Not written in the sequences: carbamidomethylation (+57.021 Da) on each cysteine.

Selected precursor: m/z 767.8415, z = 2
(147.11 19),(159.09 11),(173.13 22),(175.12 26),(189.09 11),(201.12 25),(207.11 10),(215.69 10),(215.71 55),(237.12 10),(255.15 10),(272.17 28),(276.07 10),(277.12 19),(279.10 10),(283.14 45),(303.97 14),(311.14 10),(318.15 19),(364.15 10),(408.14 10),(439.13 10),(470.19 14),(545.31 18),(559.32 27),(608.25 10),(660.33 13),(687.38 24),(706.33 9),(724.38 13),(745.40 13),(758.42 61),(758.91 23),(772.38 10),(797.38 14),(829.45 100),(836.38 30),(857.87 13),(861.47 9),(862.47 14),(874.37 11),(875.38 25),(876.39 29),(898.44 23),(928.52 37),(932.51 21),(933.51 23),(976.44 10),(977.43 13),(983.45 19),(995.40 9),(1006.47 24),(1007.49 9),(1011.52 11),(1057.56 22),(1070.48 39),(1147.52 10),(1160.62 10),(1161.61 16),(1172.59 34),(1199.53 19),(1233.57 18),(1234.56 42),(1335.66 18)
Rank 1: TSFESFGEM(ox)LQDK
Estimated confidence: 0.90
PTMs: oxidation on M9
Elemental formula: C66H99N15O25S
Intensity explained: 13%
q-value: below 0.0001
Measured neutral mass: 1533.668 Da
Residues the ladder does not order: T1-S2, G7-D12
Assigned peaks: y9 at 1070.48, y7 at 836.38, y8 at 983.45, b3-H2O at 318.15, y1 at 147.11, y10 at 1199.53, b2 at 189.09, y7-CH4SO at 772.38

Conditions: Sample source (organism): Bos taurus. Proteins were subjected to digestion with trypsin. Fragment spectra were generated by HCD and measured on Q Exactive.